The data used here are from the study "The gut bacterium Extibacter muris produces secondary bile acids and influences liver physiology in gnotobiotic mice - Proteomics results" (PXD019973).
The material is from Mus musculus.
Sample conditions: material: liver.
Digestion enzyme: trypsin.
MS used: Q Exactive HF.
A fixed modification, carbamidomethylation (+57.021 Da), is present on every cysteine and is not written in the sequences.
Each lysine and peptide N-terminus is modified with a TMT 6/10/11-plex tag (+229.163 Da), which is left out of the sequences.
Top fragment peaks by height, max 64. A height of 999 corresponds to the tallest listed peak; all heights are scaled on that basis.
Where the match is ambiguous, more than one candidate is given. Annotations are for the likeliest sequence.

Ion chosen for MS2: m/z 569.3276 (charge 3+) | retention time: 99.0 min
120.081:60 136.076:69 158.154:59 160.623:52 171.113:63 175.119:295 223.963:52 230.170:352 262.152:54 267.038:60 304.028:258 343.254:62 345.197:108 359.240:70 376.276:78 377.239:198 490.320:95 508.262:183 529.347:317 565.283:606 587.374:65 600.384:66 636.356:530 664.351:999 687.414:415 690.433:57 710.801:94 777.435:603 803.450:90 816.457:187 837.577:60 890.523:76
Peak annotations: 175.12 [y1] | 359.24 [y3] | 529.35 [y5] | 600.38 [y6] | 687.41 [y7] | 816.46 [y8] | 345.20 [b1] | 508.26 [b2] | 565.28 [b3] | 664.35 [b4] | 777.44 [b5] | 890.52 [b6] | 636.36 [a4] | 171.11 [GI internal] | 136.08 [imm. Y] | 230.17 [cleaved tag]
Proposed sequence: DYGVLLESAGIALR (confidence 0.99)
Mods: only the fixed ones
Theoretical neutral mass: 1704.9613 Da
Explained intensity: 78%
Cleavages seen: 11 of 13
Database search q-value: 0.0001
Source protein: Thioredoxin-dependent peroxide reductase, mitochondrial (Prdx3, P20108)
Protein positions: 172-185
Protein's organism: Mus musculus